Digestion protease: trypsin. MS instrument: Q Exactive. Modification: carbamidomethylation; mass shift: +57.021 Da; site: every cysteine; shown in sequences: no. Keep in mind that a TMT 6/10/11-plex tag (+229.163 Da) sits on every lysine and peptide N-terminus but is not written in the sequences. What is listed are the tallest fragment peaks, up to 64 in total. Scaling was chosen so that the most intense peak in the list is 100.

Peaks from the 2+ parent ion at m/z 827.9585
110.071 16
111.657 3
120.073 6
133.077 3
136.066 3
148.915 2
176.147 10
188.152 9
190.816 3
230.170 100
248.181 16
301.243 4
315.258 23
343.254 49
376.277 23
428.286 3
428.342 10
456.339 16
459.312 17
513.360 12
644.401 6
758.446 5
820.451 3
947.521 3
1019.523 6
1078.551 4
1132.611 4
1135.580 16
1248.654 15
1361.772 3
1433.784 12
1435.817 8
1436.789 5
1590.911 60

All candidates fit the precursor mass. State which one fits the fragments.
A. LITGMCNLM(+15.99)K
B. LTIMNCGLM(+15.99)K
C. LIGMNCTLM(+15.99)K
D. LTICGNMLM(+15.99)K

Answer: C

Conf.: 99%
Marked peaks:
230.17: intact tag
315.26: a1
343.25: b1
376.28: y1
428.34: a2
456.34: b2
459.31: y2-CH4SO
513.36: b3
644.40: b4
758.45: b5
947.52: y6-CH4SO
1019.52: b7
1132.61: b8
1135.58: y8-CH4SO